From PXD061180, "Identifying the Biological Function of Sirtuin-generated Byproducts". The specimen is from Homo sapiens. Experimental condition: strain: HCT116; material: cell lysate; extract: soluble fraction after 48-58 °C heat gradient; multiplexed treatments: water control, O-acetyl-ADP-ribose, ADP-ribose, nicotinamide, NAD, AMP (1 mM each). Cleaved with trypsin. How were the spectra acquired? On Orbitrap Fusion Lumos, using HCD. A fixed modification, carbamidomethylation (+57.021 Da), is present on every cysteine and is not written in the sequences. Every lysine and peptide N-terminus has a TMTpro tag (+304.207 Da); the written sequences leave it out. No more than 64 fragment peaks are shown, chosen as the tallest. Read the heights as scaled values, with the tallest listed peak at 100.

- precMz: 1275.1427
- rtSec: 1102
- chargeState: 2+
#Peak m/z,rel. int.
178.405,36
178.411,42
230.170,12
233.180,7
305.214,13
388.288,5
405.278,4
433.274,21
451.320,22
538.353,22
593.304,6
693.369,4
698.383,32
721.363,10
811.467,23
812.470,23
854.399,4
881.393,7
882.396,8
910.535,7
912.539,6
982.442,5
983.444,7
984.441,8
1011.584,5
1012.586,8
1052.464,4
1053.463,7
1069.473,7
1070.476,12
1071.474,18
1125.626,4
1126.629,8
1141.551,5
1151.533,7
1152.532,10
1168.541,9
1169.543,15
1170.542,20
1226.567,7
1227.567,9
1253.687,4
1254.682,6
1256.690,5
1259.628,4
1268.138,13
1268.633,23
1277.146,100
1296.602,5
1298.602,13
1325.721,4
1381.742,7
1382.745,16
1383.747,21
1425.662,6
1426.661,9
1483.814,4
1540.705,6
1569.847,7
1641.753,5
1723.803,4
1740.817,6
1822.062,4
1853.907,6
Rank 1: QCQCTSVGAQNTVICSK (99%)
Mods: only the fixed ones
Molecular formula: C91[13C]14H179N27[15N]4O35S3
Backbone bonds with an ion: 15 of 16
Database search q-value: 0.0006
From protein: Epithelial cell adhesion molecule (EPCAM, P16422)
Residues: 45-61
Observed mass: 2548.271 Da
Order taken from the database: G8-A9
Peak assignments:
305.214: cleaved tag
405.278: a1
433.274: b1
451.320: y1
538.353: y2
593.304: b2
693.369: a3
698.383: y3
721.363: b3
811.467: y4
812.470: y4 isotope
881.393: b4
882.396: b4 isotope
910.535: y5
982.442: b5
1011.584: y6
1069.473: b6
1125.626: y7
1168.541: b7
1253.687: y8
1296.602: b9
1381.742: y10